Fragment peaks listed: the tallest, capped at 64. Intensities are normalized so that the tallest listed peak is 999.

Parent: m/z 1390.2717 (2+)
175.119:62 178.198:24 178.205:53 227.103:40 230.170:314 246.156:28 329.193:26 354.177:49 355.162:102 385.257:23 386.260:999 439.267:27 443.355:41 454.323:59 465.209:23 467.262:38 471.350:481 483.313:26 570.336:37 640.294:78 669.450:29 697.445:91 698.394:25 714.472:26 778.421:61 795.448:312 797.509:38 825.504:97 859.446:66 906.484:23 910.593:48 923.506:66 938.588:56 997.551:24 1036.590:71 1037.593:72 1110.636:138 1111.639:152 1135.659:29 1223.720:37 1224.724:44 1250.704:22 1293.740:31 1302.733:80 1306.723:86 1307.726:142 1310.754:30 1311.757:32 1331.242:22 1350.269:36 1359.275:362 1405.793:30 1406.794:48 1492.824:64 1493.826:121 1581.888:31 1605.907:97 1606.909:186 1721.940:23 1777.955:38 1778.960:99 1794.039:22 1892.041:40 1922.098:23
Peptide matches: {"LK(+229.16)PEQLGDISVGNVLQPGAGAIM(+15.99)AR": "more likely than not, 65%", "LK(+229.16)PEQLGDISVGNVLQP(+15.99)GAGAIMAR": "less likely, 25%"}
Protein match: 3-ketoacyl-CoA thiolase B, peroxisomal (Acaa1b, Q8VCH0)
Explained peaks (first sequence):
175.119,y1
246.156,y2
859.446,y9
471.350,b2
697.445,b4
825.504,b5
938.588,b6
1110.636,b8
1223.720,b9
1310.754,b10
329.193,y3-CH4SO
570.336,y6-CH4SO
698.394,y8-CH4SO
795.448,y9-CH4SO
923.506,y10-CH4SO
1036.590,y11-CH4SO
1135.659,y12-CH4SO
1306.723,y14-CH4SO
1405.793,y15-CH4SO
1492.824,y16-CH4SO
1605.907,y17-CH4SO
1777.955,y19-CH4SO
454.323,b2-NH3
443.355,a2
669.450,a4
797.509,a5
910.593,a6
354.177,QPGA internal
355.162,PEQ internal
467.262,PGAGAI internal
640.294,PEQLGD internal
230.170,intact tag
1037.593,y11-CH4SO+i
1111.639,b8+i
1224.724,b9+i
1311.757,b10+i
1406.794,y15-CH4SO+i
1606.909,y17-CH4SO+i

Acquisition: Species sampled: Mus musculus. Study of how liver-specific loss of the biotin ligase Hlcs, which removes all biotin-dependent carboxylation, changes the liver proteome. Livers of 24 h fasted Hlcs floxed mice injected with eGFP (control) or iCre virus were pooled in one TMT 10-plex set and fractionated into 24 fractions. Sample details: run type: fraction series; material: liver; genotype: Hlcs floxed; time: 24 h fasted; tmt mix: eGFP-injected control and iCre-injected Hlcs liver knockout; fraction: 5. Proteolysis: trypsin. Recorded with HCD fragmentation (instrument: Orbitrap Fusion Lumos).